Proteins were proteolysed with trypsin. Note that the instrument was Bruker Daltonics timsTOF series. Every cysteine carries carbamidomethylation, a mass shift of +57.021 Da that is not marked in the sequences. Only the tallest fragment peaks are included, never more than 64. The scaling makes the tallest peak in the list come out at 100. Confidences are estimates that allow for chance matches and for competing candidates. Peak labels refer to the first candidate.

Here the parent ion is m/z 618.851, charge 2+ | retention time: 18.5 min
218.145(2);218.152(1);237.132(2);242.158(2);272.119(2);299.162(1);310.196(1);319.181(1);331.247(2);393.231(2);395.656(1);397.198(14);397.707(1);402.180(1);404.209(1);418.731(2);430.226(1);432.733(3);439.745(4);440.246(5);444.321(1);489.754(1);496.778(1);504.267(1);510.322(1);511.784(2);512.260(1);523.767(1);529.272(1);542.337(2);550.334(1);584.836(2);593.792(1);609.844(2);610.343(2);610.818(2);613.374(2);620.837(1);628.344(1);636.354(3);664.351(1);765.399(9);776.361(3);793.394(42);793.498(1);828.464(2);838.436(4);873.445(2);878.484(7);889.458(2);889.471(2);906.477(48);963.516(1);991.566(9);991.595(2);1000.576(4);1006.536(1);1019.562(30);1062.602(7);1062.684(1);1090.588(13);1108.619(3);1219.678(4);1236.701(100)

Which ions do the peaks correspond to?
218.152: y2
237.132: b2
393.231: b3
397.198: b7++
444.321: y4
504.267: b4-H2O
550.334: y10++
609.844: precursor-H2O++
610.343: precursor-NH3++
636.354: a6
664.351: b6
765.399: a7
776.361: b7-NH3
793.394: b7
878.484: a8
889.458: b8-NH3
906.477: b8
991.566: a9
1000.576: y9
1019.562: b9
1062.602: a10
1090.588: b10
1236.701: precursor

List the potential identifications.
1) HVREAAEILAK | 99%

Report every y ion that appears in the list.
y2, y4, y9 and y10.